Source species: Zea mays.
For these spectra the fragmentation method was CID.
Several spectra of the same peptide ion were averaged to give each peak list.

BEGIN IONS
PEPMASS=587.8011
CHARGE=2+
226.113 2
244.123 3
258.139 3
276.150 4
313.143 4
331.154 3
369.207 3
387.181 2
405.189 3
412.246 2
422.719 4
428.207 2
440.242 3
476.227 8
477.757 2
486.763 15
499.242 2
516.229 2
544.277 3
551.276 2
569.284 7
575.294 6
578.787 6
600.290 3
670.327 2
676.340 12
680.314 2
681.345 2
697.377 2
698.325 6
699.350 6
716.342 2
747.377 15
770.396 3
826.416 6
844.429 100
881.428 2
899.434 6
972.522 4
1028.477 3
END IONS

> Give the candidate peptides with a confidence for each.
1) SDKPATVAEEK (confident, 99%)

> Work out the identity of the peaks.
844.429: y8
486.763: y9^2
747.377: y7
676.340: y6
476.227: y4
569.284: internal-PATVAE
575.294: y5
899.434: b9
699.350: b7
826.416: y8-H2O
578.787: parent-H2O^2
972.522: y9
313.143: b3-H2O
276.150: y2
422.719: y8^2
770.396: b8
331.154: b3
405.189: y3
600.290: b6
244.123: internal-DK
544.277: y10^2
440.242: internal-PATVA
1028.477: b10
369.207: internal-PATV
258.139: y2-H2O
881.428: b9-H2O
499.242: b5
428.207: b4
477.757: y9-H2O^2
681.345: b7-H2O
387.181: y3-H2O

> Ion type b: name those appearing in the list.
b3, b4, b5, b6, b7, b8, b9 and b10.

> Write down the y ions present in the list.
y2, y3, y4, y5, y6, y7, y8, y9 and y10.